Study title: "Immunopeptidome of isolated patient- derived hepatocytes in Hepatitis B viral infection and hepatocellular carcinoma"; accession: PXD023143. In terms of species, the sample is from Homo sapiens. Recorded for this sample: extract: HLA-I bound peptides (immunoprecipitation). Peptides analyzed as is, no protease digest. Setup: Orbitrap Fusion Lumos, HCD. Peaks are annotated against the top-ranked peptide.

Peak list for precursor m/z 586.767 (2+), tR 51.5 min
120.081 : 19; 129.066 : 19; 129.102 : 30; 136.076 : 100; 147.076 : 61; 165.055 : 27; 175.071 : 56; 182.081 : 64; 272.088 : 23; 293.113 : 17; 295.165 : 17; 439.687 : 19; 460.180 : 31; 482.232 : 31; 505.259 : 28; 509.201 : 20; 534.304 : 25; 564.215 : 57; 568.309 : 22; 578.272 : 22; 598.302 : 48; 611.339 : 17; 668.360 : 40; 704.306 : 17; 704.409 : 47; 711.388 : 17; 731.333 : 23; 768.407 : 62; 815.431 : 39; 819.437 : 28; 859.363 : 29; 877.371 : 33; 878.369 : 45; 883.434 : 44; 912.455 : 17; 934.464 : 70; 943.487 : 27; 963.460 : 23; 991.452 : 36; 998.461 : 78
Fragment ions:
- y1+, 182.081
- y2+, 295.165
- y4+, 598.302
- y5+, 711.388
- y6+, 768.407
- y7+, 883.434
- y8+, 998.461
- b2+, 175.071
- b7+, 731.333
- b8+, 878.369
- b8++, 439.687
- b9+, 991.452
- y4-CH4SO+, 534.304
- y6-CH4SO+, 704.409
- y7-CH4SO+, 819.437
- y8-CH4SO+, 934.464
- b3-H2O+, 272.088
- a2+, 147.076
- a9+, 963.460
- immonium Y, 136.076
Likeliest peptide: SSDDGIRM(ox)LY 99%
Modified residues: oxidation on M8
Molecular formula: C48H77N13O19S
Calculated monoisotopic mass: 1171.5179 Da
Intensity explained: 62%
Bond coverage: 8 of 9
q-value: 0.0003
Protein's organism: Homo sapiens
Residues whose order the peaks leave open: none